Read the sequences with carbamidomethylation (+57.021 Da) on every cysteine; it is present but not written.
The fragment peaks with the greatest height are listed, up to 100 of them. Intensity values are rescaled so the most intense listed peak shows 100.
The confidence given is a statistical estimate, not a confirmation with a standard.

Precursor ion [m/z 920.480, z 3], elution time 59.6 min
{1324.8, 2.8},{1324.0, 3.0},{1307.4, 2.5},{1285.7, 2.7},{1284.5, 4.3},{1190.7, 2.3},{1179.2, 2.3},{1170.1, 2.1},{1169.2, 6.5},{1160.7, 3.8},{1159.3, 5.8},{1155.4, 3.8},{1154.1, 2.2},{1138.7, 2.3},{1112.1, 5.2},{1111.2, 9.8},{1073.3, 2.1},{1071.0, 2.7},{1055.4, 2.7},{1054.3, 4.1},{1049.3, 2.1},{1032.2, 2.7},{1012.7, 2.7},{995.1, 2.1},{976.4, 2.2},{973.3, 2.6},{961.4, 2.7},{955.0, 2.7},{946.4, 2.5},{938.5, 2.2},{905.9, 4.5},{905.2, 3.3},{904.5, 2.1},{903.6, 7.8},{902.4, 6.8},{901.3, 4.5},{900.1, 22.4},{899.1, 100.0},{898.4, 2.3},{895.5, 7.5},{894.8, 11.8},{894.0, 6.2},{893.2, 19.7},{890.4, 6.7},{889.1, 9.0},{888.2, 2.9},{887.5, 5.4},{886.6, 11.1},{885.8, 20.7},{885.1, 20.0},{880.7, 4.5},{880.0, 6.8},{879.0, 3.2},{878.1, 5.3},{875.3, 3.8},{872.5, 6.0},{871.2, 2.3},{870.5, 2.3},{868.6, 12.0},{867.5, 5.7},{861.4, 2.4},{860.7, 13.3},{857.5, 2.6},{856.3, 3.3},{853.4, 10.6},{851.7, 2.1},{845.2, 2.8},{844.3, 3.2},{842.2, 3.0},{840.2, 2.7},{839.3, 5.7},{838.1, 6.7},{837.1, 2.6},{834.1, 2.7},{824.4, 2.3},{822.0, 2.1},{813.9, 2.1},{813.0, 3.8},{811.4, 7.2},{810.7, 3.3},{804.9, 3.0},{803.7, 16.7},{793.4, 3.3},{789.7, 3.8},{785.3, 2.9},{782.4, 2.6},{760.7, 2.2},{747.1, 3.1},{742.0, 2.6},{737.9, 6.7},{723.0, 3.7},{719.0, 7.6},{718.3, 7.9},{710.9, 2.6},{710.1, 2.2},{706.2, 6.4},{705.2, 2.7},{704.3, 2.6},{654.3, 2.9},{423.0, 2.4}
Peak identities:
mz,ion
839.3,y6
840.2,y6 iso1
853.4,b15++
894.8,b16-H2O++
1054.3,y8
1055.4,y8 iso1
1111.2,b19++
Match: RGILTLKYPIEHGIITNWDDM[+15.9949]EK picked at isotope +1 - likely / RGILTLKYPIEHGIITN[+0.9840]WDDM[+15.9949]EK - long shot
The 1 Da shift has two readings: isotope or deamidation.
Neutral mass: 2758.418 Da (M+1 peak)

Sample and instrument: Proteolysis: trypsin. The spectra were recorded with CID fragmentation. Low-resolution MS/MS; allow 0.5 m/z on fragment masses.